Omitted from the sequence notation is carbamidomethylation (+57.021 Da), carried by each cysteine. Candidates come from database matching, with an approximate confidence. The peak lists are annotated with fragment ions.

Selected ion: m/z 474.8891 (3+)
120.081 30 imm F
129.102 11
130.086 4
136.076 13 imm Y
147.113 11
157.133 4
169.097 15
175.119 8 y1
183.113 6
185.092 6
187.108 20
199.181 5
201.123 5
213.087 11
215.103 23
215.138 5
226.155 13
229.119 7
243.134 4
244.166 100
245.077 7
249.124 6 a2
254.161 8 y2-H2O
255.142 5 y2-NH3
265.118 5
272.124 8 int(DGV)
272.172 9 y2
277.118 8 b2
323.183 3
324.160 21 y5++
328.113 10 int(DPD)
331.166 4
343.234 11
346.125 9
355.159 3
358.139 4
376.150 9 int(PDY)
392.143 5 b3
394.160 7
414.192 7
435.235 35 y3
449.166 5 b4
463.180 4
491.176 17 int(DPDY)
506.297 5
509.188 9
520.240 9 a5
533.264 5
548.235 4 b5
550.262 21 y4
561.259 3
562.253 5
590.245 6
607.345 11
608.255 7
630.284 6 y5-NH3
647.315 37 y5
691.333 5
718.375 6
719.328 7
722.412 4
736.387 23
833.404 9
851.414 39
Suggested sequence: FEDGVLDPDYPR - 99%
Modified residues: none
Chemical formula: C64H91N15O22
Calculated mass: 1421.6463 Da
Error: -0.6 ppm
Share of listed intensity explained: 37%
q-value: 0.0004
Protein's organism: Homo sapiens
Order not fixed by the main ion series: F1-E2, L6-D7

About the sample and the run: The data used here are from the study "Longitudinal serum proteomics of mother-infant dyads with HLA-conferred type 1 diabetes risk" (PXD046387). Source species: Homo sapiens. Serum diluted in 8 M urea, reduced (DTT), alkylated (IAA), trypsin digested, SepPak desalted; 500 ng on EASY-nLC 1200 with 40 cm C18 column, Q Exactive HF, data-dependent top-15 HCD. The sample: material: serum; clinical group: HLA-conferred type 1 diabetes risk; time: time of delivery. Digestion was done with trypsin. The peptide ions were fragmented by HCD; the mass spectrometer was Q Exactive HF.